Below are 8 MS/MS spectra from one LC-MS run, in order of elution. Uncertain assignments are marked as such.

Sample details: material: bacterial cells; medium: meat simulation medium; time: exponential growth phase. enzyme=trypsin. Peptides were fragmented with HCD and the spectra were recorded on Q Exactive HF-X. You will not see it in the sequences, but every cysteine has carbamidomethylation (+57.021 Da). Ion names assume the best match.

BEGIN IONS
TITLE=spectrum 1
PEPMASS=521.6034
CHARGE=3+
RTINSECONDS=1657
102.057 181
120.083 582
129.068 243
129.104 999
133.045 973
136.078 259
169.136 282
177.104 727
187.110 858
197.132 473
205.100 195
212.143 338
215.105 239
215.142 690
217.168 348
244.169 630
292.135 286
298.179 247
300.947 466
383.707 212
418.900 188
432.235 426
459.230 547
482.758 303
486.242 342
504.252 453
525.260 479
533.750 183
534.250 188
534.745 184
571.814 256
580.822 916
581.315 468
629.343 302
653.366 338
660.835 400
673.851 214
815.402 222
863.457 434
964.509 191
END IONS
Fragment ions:
| m/z | ion |
|---|---|
| 244.169 | y2 |
| 629.343 | y5 |
| 383.707 | y6++ |
| 863.457 | y7 |
| 432.235 | y7++ |
| 964.509 | y8 |
| 482.758 | y8++ |
| 580.822 | y10++ |
| 660.835 | y11++ |
| 129.104 | y1-H2O |
| 571.814 | y10-H2O++ |
| 102.057 | a1 |
| 215.142 | a2 |
| 298.179 | PVT internal |
| 133.045 | immonium C(cam) |
Hits:
1. EICPVTPHNRDPK, 0.99
Molecular formula: C66H107N21O21S
Calculated monoisotopic mass: 1561.7671 Da
Share of listed intensity explained: 44%
Observed mass: 1561.788 Da

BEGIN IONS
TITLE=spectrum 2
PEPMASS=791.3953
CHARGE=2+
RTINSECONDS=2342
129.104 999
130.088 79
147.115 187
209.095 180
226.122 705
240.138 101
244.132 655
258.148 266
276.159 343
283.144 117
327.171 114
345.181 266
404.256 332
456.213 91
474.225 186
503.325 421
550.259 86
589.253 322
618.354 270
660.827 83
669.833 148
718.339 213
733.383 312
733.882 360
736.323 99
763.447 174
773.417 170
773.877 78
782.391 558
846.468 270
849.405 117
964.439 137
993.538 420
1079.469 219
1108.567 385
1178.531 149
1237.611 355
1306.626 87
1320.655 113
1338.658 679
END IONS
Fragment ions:
| m/z | ion |
|---|---|
| 147.115 | y1 |
| 276.159 | y2 |
| 404.256 | y3 |
| 503.325 | y4 |
| 618.354 | y5 |
| 733.383 | y6 |
| 846.468 | y7 |
| 993.538 | y8 |
| 1108.567 | y9 |
| 1237.611 | y10 |
| 1338.658 | y11 |
| 669.833 | y11++ |
| 733.882 | y12++ |
| 244.132 | b2 |
| 345.181 | b3 |
| 474.225 | b4 |
| 589.253 | b5 |
| 736.323 | b6 |
| 849.405 | b7 |
| 964.439 | b8 |
| 1079.469 | b9 |
| 1178.531 | b10 |
| 1306.626 | b11 |
| 718.339 | b12++ |
| 129.104 | y1-H2O |
| 130.088 | y1-NH3 |
| 258.148 | y2-H2O |
| 1320.655 | y11-H2O |
| 660.827 | y11-H2O++ |
| 226.122 | b2-H2O |
| 327.171 | b3-H2O |
| 456.213 | b4-H2O |
| 782.391 | precursor-H2O++ |
Hits:
1. DKTEDFIDDVKEK, 0.99
Molecular formula: C68H108N16O27
Calculated monoisotopic mass: 1580.7570 Da
Share of listed intensity explained: 92%
Observed mass: 1580.776 Da

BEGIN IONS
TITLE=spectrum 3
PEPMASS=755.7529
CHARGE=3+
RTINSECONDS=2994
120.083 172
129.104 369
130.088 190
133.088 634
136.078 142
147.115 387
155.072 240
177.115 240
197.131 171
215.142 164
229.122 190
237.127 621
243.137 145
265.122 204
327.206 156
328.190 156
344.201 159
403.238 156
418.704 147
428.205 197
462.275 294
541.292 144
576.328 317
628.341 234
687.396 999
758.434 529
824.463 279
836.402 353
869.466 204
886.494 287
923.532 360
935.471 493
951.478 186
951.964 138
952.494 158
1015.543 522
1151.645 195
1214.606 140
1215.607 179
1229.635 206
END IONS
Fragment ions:
| m/z | ion |
|---|---|
| 147.115 | y1 |
| 687.396 | y6 |
| 344.201 | y6++ |
| 758.434 | y7 |
| 886.494 | y8 |
| 1015.543 | y9 |
| 1229.635 | y11 |
| 243.137 | b2 |
| 628.341 | b5 |
| 824.463 | b7 |
| 923.532 | b8 |
| 1151.645 | b10 |
| 576.328 | b10++ |
| 129.104 | y1-H2O |
| 130.088 | y1-NH3 |
| 869.466 | y8-NH3 |
| 177.115 | b3-H2O++ |
| 215.142 | a2 |
| 197.131 | PV internal |
| 229.122 | ID internal |
| 328.190 | VID internal |
| 428.205 | APQM internal |
| 541.292 | PQMAI internal |
Hits:
1. LEKQEPVVIDVEQAPQMAIK, 0.99
Molecular formula: C100H169N25O32S
Calculated monoisotopic mass: 2264.2086 Da
Share of listed intensity explained: 60%
Observed mass: 2264.237 Da

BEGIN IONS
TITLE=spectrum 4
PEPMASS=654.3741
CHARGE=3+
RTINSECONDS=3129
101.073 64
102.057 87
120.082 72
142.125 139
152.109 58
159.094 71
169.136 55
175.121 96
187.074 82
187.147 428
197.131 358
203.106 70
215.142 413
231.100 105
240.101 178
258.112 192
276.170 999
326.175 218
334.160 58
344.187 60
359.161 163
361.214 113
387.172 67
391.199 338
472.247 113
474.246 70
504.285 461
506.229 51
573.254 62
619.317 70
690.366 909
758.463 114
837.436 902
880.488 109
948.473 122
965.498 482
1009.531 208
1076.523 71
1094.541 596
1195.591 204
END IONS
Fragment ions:
| m/z | ion |
|---|---|
| 175.121 | y1 |
| 361.214 | y3 |
| 758.463 | y7 |
| 344.187 | y3-NH3 |
| 326.175 | b6-NH3++ |
Hits:
1. RVDIPSYSVSVGQVISVR, 0.60
Observed mass: 1960.100 Da

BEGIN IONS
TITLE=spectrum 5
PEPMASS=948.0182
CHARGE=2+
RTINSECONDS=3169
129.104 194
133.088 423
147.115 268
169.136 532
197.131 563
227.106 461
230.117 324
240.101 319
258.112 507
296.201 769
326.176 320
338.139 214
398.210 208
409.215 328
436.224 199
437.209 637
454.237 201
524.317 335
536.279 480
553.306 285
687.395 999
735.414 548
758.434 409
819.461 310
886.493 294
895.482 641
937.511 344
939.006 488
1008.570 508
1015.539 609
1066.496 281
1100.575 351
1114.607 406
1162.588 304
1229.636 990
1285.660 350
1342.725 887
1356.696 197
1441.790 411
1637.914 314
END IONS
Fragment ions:
| m/z | ion |
|---|---|
| 147.115 | y1 |
| 687.395 | y6 |
| 758.434 | y7 |
| 886.493 | y8 |
| 1015.539 | y9 |
| 1114.607 | y10 |
| 1229.636 | y11 |
| 1342.725 | y12 |
| 1441.790 | y13 |
| 1637.914 | y15 |
| 819.461 | y15++ |
| 258.112 | b2 |
| 454.237 | b4 |
| 553.306 | b5 |
| 129.104 | y1-H2O |
| 240.101 | b2-H2O |
| 338.139 | b3-NH3 |
| 436.224 | b4-H2O |
| 437.209 | b4-NH3 |
| 536.279 | b5-NH3 |
| 230.117 | a2 |
| 939.006 | precursor-H2O++ |
| 169.136 | PV-CO internal |
| 197.131 | PV internal |
| 227.106 | EP internal |
| 296.201 | PVV internal |
| 326.176 | EPV internal |
| 524.317 | PVVID internal |
Hits:
1. QEPVVIDVEQAPQMAIK, 0.99
Molecular formula: C83H139N21O27S
Calculated monoisotopic mass: 1893.9870 Da
Share of listed intensity explained: 74%
Observed mass: 1894.022 Da

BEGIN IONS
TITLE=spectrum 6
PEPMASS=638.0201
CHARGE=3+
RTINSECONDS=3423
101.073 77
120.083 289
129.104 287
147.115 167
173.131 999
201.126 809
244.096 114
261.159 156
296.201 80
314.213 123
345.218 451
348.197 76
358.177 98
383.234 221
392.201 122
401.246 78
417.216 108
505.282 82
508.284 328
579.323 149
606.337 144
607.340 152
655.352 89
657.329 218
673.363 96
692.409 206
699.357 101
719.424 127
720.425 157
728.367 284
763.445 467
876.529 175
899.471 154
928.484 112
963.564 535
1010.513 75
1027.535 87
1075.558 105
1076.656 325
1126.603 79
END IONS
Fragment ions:
| m/z | ion |
|---|---|
| 147.115 | y1 |
| 699.357 | y5 |
| 899.471 | y7 |
| 1027.535 | y8 |
| 1126.603 | y9 |
| 673.363 | b6 |
| 129.104 | y1-H2O |
| 1010.513 | y8-NH3 |
| 655.352 | b6-H2O |
| 101.073 | immonium Q |
| 120.083 | immonium F |
Hits:
1. EKISNTIVQSLNQYFK, 0.90
Molecular formula: C86H138N22O27
Calculated monoisotopic mass: 1911.0102 Da
Share of listed intensity explained: 18%
Observed mass: 1911.038 Da
Another precursor seems to contribute: SIISIALAYPTK, charge 2, m/z 638.89; its peaks: b2 201.126, b3 314.213, y3 345.218, b4 401.246, y4 508.284, y5 579.323, y6 692.409, y7 763.445, y8 876.529, y9 963.564, y10 1076.656

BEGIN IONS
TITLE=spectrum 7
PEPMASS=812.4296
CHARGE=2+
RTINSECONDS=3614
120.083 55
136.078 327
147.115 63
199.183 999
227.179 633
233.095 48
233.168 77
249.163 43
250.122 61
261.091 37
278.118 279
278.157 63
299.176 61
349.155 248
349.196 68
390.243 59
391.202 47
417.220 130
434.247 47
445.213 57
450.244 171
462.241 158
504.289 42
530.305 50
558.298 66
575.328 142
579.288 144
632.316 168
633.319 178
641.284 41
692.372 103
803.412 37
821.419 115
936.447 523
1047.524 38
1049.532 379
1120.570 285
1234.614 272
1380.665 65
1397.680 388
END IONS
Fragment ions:
| m/z | ion |
|---|---|
| 147.115 | y1 |
| 278.157 | y2 |
| 349.196 | y3 |
| 450.244 | y4 |
| 579.288 | y5 |
| 692.372 | y6 |
| 821.419 | y7 |
| 936.447 | y8 |
| 1049.532 | y9 |
| 1120.570 | y10 |
| 1234.614 | y11 |
| 1397.680 | y12 |
| 227.179 | b2 |
| 390.243 | b3 |
| 504.289 | b4 |
| 575.328 | b5 |
| 1380.665 | y12-NH3 |
| 558.298 | b5-NH3 |
| 199.183 | a2 |
| 250.122 | YN-CO internal |
| 278.118 | YN internal |
| 299.176 | NAI internal |
| 349.155 | YNA internal |
| 391.202 | IYN internal |
| 462.241 | IYNA internal |
| 136.078 | immonium Y |
Hits:
1. IIYNAIDEIETAMK, 0.99
Molecular formula: C72H118N16O24S
Calculated monoisotopic mass: 1622.8226 Da
Share of listed intensity explained: 85%
Observed mass: 1622.845 Da

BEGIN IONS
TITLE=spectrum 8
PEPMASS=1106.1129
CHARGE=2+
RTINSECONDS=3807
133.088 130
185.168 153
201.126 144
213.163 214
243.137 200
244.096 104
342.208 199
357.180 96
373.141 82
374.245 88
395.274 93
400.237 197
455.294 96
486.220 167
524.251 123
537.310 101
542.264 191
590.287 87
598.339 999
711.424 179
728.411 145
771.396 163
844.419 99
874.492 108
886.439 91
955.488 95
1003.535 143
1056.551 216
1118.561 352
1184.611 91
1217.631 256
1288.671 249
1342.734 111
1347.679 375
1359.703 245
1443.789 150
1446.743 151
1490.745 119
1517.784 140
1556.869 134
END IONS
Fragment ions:
| m/z | ion |
|---|---|
| 590.287 | y5 |
| 1342.734 | y12 |
| 1443.789 | y13 |
| 1556.869 | y14 |
| 357.180 | b3 |
| 542.264 | b5 |
| 524.251 | b5-H2O |
| 201.126 | a2 |
Hits:
1. EVQNAIITGIQLDILAEENK, 0.90
Molecular formula: C96H163N25O34
Calculated monoisotopic mass: 2210.1794 Da
Share of listed intensity explained: 15%
Observed mass: 2210.211 Da